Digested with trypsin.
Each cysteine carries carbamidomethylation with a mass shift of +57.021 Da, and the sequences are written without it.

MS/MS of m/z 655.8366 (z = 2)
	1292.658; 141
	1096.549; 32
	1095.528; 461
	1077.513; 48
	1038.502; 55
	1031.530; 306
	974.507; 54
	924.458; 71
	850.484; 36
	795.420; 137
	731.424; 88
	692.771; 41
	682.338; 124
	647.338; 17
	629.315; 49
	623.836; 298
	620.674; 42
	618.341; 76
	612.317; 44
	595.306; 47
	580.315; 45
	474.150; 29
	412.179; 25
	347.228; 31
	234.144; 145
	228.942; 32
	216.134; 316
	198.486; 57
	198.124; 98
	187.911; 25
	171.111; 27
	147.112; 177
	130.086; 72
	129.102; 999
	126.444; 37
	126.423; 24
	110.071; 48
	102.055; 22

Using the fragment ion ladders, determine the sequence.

Neutral precursor mass: 1309.659 Da, from m/z 655.8366 at charge 2+.

y ladder, starting at 19.018 for water plus a proton, read from the C-terminus:
y1 147.112: +128.094 = K
y2 234.144: +87.032 = S
y3 347.228: +113.084 = L/I
y5 595.306: +248.078 = possibly M(+15.99) + T
y6 682.338: +87.032 = S
y7 795.420: +113.082 = L/I
y8 924.458: +129.038 = E
y9 1038.502: +114.044 = N
y10 1095.528: +57.026 = G
The last y ion falls 215.14 short of MH+, which corresponds to possibly K + S

b-ion series, N-terminus onward, starting at 1.007 (a proton):
b2 216.134: +215.127 = possibly K + S
b? 629.315: +413.181 = residues not identified by this step
b? 1077.513: +448.198 = residues not identified by this step
MH+ - H2O - last b ion: 215.14 = possibly K + S

What the steps support is [gap 215.127]GNELS[gap 248.078]LSK; they leave the rest open. I and L are not distinguished.

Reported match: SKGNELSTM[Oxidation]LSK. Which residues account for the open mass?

SK accounts for the 215.127 gap (calc. 215.127).
TM[Oxidation] accounts for the 248.078 gap (calc. 248.083).
Peptide mass: 1309.655 Da (calculated).

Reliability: 0.99
Peak identities:
  102.055 imm. E
  129.102 y1-H2O
  130.086 y1-NH3
  147.112 y1
  198.124 b2-H2O
  216.134 b2
  234.144 y2
  347.228 y3
  580.315 y11-CH4SO++
  595.306 y5
  612.317 y11++
  618.341 y6-CH4SO
  629.315 b6
  682.338 y6
  731.424 y7-CH4SO
  795.420 y7
  924.458 y8
  974.507 y9-CH4SO
  1031.530 y10-CH4SO
  1038.502 y9
  1077.513 b10
  1095.528 y10